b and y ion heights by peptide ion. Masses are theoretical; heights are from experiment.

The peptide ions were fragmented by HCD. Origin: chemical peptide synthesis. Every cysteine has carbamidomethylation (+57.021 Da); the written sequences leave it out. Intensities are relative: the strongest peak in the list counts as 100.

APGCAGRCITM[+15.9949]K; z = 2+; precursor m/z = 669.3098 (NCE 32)
147.113	22	y1
169.097	19	b2
226.119	12	b3
294.148	22	y2
386.149	17	b4
395.196	19	y3
522.739	12	b10²⁺
585.265	31	y10²⁺
596.257	18	b11²⁺
633.791	100	y11²⁺
881.433	15	y7
943.424	31	b9
952.470	18	y8
1044.471	33	b10
1169.522	33	y10
1191.507	12	b11

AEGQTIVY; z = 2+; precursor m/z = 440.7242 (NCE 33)
182.081	100	y1
201.087	18	b2
258.108	10	b3
680.361	28	y6
699.367	8	b7
809.404	7	y7

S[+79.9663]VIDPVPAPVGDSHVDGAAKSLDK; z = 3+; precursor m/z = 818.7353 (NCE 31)
147.113	2	y1
262.140	2	y2
267.074	9	b2
380.158	5	b3
462.256	5	y4
495.185	3	b4
590.351	2	y5
614.320	2	y12²⁺
661.388	2	y6
700.344	3	y14²⁺
749.878	1	y15²⁺
789.446	9	y8
798.405	45	y16²⁺
833.923	7	y17²⁺
882.450	100	y18²⁺
904.473	5	y9
931.984	5	y19²⁺
980.510	23	y20²⁺
1003.542	3	y10
1038.024	8	y21²⁺
1140.601	2	y11
1227.633	4	y12
1399.681	3	y14
1595.802	3	y16
1763.892	1	y18

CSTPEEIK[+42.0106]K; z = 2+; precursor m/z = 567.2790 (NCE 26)
147.113	8	y1
248.070	26	b2
317.218	10	y2
349.118	24	b3
393.224	20	y6²⁺
430.302	4	y3
443.748	11	y7²⁺
559.345	5	y4
688.388	6	y5
704.256	2	b6
785.440	100	y6
886.488	33	y7
973.520	7	y8
987.445	2	b8

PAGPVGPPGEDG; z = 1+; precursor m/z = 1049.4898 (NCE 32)
169.097	2	b2
226.119	10	b3
323.171	6	b4
422.240	11	b5
474.183	24	y5
479.261	13	b6
571.236	100	y6
576.314	10	b7
628.257	34	y7
673.367	1	b8
730.388	2	b9
824.378	8	y9
859.431	3	b10
881.400	12	y10
974.458	2	b11

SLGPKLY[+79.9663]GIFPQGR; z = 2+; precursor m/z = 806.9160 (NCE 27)
175.119	3	y1
201.123	1	b2
232.140	4	y2
355.198	1	b4
360.199	1	y3
457.252	42	y4
483.293	6	b5
596.377	10	b6
604.320	17	y5
629.821	6	y10²⁺
678.347	45	y11²⁺
706.858	100	y12²⁺
717.404	3	y6
763.400	7	y13²⁺
774.426	17	y7
839.406	9	b7
896.428	2	b8
1009.512	9	b9
1017.455	21	y8
1130.539	22	y9
1156.580	19	b10
1258.634	2	y10
1355.687	2	y11
1381.692	2	b12
1412.709	2	y12
1438.713	1	b13

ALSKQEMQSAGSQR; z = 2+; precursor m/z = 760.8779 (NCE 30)
175.119	13	y1
185.128	15	b2
303.178	4	y2
390.210	4	y3
400.255	7	b4
447.231	22	y4
518.268	7	y5
528.314	21	b5
605.300	38	y6
625.301	44	y11²⁺
657.357	13	b6
668.817	84	y12²⁺
725.359	14	y13²⁺
733.359	34	y7
788.397	5	b7
864.399	51	y8
993.442	84	y9
1074.525	6	b10
1121.500	100	y10
1336.627	17	y12

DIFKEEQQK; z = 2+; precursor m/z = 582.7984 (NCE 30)
147.113	20	y1
229.118	38	b2
275.171	7	y2
331.161	3	y5²⁺
376.187	7	b3
395.209	16	y6²⁺
403.230	7	y3
445.716	2	b7²⁺
468.743	100	y7²⁺
504.282	2	b4
525.285	25	y8²⁺
532.273	16	y4
633.324	8	b5
661.315	56	y5
762.367	10	b6
789.410	53	y6
890.425	9	b7
936.479	66	y7
1018.484	5	b8

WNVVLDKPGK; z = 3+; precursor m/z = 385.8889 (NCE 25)
147.113	7	y1
151.097	3	y3²⁺
204.134	8	y2
215.145	7	y4²⁺
272.658	4	y5²⁺
301.130	16	b2
301.187	75	y3
329.200	20	y6²⁺
378.734	23	y7²⁺
400.198	14	b3
428.269	11	y8²⁺
429.282	24	y4
485.290	25	y9²⁺
499.266	4	b4
544.309	64	y5
657.393	100	y6
756.461	67	y7